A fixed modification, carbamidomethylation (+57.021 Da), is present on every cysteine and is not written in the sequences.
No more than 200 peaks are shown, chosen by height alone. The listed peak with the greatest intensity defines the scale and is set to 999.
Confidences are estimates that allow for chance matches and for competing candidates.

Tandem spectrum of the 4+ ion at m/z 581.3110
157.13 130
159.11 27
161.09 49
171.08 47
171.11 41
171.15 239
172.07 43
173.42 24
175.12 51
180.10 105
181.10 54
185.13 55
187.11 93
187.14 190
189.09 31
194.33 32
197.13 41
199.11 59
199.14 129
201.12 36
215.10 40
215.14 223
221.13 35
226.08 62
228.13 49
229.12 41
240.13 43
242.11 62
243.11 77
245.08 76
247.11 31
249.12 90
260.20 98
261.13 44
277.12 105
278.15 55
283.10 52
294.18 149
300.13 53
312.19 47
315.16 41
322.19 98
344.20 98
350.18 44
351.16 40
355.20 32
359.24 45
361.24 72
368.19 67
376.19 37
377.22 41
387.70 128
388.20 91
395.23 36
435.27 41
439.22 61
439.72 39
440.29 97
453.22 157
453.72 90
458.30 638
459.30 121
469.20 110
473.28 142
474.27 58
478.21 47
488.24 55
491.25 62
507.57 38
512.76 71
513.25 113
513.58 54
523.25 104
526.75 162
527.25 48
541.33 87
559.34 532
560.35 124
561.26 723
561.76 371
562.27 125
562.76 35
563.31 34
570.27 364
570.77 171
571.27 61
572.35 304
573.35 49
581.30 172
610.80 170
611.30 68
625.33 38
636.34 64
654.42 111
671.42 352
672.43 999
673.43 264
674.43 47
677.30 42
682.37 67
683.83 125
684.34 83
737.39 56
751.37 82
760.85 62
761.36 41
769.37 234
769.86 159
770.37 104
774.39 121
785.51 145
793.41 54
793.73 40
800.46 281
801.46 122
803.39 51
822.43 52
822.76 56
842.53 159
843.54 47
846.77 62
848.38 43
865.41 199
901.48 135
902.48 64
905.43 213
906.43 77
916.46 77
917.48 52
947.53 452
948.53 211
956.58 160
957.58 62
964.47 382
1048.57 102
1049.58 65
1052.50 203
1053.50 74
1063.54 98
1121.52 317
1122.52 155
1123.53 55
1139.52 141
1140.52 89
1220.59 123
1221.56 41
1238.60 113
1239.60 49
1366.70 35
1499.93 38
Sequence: AIHIHSDMFSVQNGLLTPTLK (prob. 99%)
Elemental formula: C104H168N28O30S
Calculated monoisotopic mass: 2321.2202 Da
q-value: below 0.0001
Protein: Long-chain-fatty-acid--CoA ligase 6 (ACSL6, Q9UKU0)
Position in protein: 655-675
Protein's organism: Homo sapiens
Measured neutral mass: 2321.215 Da
Peak identities: 672.43 y6 | 561.26 b10-H2O(2+) | 458.30 y4 | 559.34 y5 | 561.76 b10-H2O(2+) iso1 | 570.27 b10(2+) | 1121.52 b10-H2O | 673.43 y6 iso1 | 769.37 b14(2+) | 905.43 b8 | 1052.50 b9 | 570.77 b10(2+) iso1 | 610.80 b11-H2O(2+) | 526.75 b9(2+) | 956.58 y9 | 842.53 y8 | 453.22 b8(2+) | 1122.52 b10-H2O iso1 | 294.18 int(LTP-H2O) | 785.51 y7 | 1139.52 b10 | 157.13 a2 | 387.70 b7(2+) | 683.83 b12(2+) | 562.27 b10-H2O(2+) iso2 | 560.35 y5 iso1 | 1220.59 b11-H2O | 774.39 b7 | 459.30 y4 iso1 | 1238.60 b11 | 654.42 y6-H2O | 260.20 y2 | 322.19 b3 | 440.29 y4-H2O | 187.11 int(SV) | 388.20 b7(2+) iso1 | 453.72 b8(2+) iso1 | 1140.52 b10 iso1 | 541.33 y5-H2O | 684.34 b12(2+) iso1 | 906.43 b8 iso1 | 243.11 int(QN) | 1053.50 b9 iso1 | 361.24 y3 | 611.30 b11-H2O(2+) iso1 | 760.85 b14-NH3(2+) | 957.58 y9 iso1 | 571.27 b10(2+) iso2 | 199.11 int(TP) | 1123.53 b10-H2O iso2 | 185.13 b2 | 181.10 int(TP-H2O) | 300.13 int(QNG) | 228.13 int(VQ) | 1239.60 b11 iso1 | 527.25 b9(2+) iso1 | 843.54 y8 iso1 | 674.43 y6 iso2 | 312.19 int(LTP) | 172.07 int(NG) | 761.36 b14-NH3(2+) iso1 | 315.16 int(SVQ) | 171.11 int(GL) | 435.27 b4 | 159.11 int(SV-CO)
Likely also present: LTFEVVNLAR (2+), giving 175.12 y1 | 215.14 b2 | 359.24 y3 | 473.28 y4 | 491.25 b4 | 671.42 y6 | 800.46 y7 | 947.53 y8

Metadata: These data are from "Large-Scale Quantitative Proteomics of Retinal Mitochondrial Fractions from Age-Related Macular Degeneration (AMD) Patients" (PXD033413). The origin of the sample is Homo sapiens. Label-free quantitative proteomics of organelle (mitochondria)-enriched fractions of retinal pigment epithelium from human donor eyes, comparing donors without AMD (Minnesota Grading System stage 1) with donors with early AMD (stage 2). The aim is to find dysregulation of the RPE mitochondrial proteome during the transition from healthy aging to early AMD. Sample details: material: retinal pigment epithelium, organelle-enriched fraction; clinical group: no AMD (Minnesota Grading System stage 1). The sample was digested using trypsin. Measurements were performed with Orbitrap Fusion Lumos as the instrument.